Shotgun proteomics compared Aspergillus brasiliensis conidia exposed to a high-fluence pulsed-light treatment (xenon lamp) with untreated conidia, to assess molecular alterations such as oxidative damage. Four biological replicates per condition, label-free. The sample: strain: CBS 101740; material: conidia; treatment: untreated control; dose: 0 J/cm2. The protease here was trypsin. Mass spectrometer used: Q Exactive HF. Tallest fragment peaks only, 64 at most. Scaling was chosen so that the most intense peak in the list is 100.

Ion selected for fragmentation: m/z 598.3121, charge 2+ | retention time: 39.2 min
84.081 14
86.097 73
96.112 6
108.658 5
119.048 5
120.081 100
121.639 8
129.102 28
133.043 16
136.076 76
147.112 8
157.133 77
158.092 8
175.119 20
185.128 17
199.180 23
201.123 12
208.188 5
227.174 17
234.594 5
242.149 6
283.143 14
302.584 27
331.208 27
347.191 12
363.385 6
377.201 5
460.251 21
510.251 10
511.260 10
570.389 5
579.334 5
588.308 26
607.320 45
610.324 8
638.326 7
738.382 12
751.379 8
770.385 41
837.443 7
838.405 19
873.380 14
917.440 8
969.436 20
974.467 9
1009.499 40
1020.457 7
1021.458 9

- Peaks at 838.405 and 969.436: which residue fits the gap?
  The step is 131.031; methionine (M) has residue mass 131.040 and matches it.

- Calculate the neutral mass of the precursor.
  Neutral mass: 1194.610 Da; formula: (m/z − 1.00728) × 2.

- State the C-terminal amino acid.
  R = arginine.

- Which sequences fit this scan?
  LIMSYPASTGR
Est. probability: 0.99
Other possibilities: none

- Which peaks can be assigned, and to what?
  imm(Y)	136.08
imm(L/I)	86.10
y6+	588.31
a2+	199.18
y1+	175.12
y9+	969.44
y8+	838.41
b2+	227.17
y1-NH3+	158.09
y7+	751.38

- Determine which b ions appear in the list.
  b2.